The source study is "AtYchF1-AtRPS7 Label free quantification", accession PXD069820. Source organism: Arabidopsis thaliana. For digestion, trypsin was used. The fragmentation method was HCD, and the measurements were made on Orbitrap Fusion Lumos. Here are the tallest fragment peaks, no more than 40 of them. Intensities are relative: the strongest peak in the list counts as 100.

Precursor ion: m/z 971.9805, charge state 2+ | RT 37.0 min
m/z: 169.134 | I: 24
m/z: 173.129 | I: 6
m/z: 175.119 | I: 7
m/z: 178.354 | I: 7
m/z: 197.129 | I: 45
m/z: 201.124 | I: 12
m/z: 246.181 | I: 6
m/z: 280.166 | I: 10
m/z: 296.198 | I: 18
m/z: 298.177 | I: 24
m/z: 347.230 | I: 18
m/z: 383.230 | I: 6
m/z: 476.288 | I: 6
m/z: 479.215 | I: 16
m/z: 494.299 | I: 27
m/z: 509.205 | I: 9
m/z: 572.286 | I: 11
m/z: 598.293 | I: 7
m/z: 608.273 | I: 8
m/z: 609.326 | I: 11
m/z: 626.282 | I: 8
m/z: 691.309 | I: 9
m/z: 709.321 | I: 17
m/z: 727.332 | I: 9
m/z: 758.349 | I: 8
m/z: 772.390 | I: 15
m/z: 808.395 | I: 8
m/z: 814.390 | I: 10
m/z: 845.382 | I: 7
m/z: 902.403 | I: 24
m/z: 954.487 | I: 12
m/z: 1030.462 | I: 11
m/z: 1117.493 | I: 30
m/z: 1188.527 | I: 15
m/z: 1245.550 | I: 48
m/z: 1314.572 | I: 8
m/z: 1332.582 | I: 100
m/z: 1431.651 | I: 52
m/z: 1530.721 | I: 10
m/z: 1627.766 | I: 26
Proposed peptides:
#1 LTTPVVSGASQGSGEYFSR | high
Theoretical neutral mass: 1941.9432 Da
Error: +1.7 ppm
Cleavages seen: 13 of 18
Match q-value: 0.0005
Observed mass: 1941.946 Da
Termini: one end was not made by the enzyme
Fragment annotation:
* 175.119 = y(1)
* 572.286 = y(4)
* 758.349 = y(6)
* 845.382 = y(7)
* 902.403 = y(8)
* 1030.462 = y(9)
* 1117.493 = y(10)
* 1188.527 = y(11)
* 1245.550 = y(12)
* 1332.582 = y(13)
* 1431.651 = y(14)
* 1530.721 = y(15)
* 1627.766 = y(16)
* 814.390 = y(16)^2
* 1314.572 = y(13)-H2O
* 197.129 = b(2)-H2O
* 298.177 = b(3)-H2O
* 494.299 = b(5)-H2O
* 296.198 = PVV internal
* 383.230 = PVVS internal